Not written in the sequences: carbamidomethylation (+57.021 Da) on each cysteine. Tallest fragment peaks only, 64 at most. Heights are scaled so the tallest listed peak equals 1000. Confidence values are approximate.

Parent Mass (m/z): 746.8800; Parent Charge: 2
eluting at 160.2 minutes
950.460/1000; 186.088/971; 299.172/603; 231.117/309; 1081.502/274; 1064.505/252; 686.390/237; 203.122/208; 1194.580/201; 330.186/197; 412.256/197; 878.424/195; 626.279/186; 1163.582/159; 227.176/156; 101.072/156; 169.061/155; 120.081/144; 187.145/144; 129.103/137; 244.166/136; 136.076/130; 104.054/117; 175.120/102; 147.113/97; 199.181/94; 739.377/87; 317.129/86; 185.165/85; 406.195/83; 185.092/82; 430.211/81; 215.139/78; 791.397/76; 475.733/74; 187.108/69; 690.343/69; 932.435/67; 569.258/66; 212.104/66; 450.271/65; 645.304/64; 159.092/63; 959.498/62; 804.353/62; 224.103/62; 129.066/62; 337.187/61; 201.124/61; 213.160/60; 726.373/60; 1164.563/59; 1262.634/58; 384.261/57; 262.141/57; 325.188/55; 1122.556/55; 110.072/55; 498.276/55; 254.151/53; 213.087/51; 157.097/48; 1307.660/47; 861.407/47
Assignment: GQILMPNIGYGSN[Deamidated]K (0.99)
PTMs: deamidation on N13; Monoisotopic mass: 1491.7392 Da; Matched intensity: 55%; Backbone bonds with an ion: 9 of 13; Protein: Large ribosomal subunit protein eL32 (RPL32, P62910); Protein positions: 51-64; Neutral mass: 1491.745 Da; Stretches of unproven order: G1-Q2, P6-I8, G11-S12
Annotation: imm(Q) at 101.072, imm(M) at 104.054, y1-18 at 129.103, imm(Y) at 136.076, y1 at 147.113, b2-17 at 169.061, b2 at 186.088, int. IL-28 at 199.181, int. PN at 212.104, int. IL at 227.176, y2 at 262.141, b3 at 299.172, int. PNI at 325.188, a4 at 384.261, y4 at 406.195, b4 at 412.256, y9^2+ at 475.733, y5 at 569.258, y6 at 626.279, y9 at 950.460, y10 at 1081.502, y11 at 1194.580, y12 at 1307.660

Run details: The specimen is from Homo sapiens. Conditions of this sample: strain: HMEC; material: cell line. Enzyme: trypsin. Precursors were fragmented using HCD.